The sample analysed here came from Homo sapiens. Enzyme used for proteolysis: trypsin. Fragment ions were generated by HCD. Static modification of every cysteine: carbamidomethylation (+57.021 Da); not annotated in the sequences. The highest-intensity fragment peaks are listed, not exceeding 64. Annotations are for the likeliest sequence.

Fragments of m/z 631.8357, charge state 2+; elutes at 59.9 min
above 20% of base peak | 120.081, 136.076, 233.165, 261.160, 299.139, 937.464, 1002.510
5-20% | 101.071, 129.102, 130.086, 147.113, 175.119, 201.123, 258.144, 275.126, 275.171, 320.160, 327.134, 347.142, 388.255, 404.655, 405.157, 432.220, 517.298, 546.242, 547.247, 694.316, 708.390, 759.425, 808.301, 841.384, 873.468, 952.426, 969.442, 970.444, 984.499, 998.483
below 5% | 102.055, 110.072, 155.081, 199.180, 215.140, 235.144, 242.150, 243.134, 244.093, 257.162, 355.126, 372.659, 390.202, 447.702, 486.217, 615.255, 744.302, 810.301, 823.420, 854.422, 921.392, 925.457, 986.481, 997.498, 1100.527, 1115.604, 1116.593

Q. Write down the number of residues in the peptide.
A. Length: 10 residues.

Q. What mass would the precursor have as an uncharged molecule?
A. The calculation (m/z − 1.00728) × 2 returns 1261.657 Da.

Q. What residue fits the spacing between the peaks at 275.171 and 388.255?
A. It works out to 113.084, which fits leucine or isoleucine (L/I) (residue mass 113.084).

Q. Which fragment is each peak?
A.
y1 +K	147.113
y2 +Q	275.171
y3 +I	388.255
y4 +E	517.298
y6 +EL	759.425
y7 +N	873.468
y8 +E	1002.510
y9 +I	1115.604
b2 +FI	261.160
b3 +E	390.202
y1-H2O	129.102
y1-NH3	130.086
y2-H2O	257.162
y2-NH3	258.144
y8-H2O	984.499
a2	233.165
internal IE-CO	215.140
internal IQ	242.150
internal IE	243.134
internal EN	244.093
internal IENE	486.217
imm Q	101.071
imm E	102.055
imm F	120.081

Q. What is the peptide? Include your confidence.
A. FIENELEIQK
Match probability: 99%

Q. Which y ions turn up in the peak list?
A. y1, y2, y3, y4, y6, y7, y8 and y9.

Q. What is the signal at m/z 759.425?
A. m/z 759.425, ion y6, the last 6 residues (ELEIQK), charge 1+.